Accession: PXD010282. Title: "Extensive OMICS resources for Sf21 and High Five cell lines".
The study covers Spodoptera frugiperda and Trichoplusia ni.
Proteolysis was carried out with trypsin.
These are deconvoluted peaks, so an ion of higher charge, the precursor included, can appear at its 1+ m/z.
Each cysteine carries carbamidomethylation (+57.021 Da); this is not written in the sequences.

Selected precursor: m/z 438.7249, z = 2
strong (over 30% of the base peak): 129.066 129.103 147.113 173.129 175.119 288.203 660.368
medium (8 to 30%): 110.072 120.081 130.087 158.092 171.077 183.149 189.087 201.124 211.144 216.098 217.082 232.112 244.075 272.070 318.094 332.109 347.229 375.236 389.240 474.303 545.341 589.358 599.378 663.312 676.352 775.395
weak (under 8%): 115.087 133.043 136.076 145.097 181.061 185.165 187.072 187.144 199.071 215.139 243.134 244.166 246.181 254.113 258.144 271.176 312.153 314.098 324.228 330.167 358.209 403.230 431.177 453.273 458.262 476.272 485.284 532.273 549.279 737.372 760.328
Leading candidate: TDDAVSLR [confident]
Modified residues: none; Elemental formula: C35H61N11O15; Calculated mass: 875.4349 Da; Error: +0.4 ppm; Cleavages seen: 7 of 7; Precursor neutral mass: 875.435 Da
Ion assignments: y(1) (175.119), y(2) (288.203), y(3) (375.236), y(4) (474.303), y(5) (545.341), y(6) (660.368), y(7) (775.395), b(2) (217.082), b(3) (332.109), y(1)-NH3 (158.092), y(2)-NH3 (271.176), y(3)-NH3 (358.209), b(2)-H2O (199.071), b(3)-H2O (314.098), a(2) (189.087), internal AVS (258.144)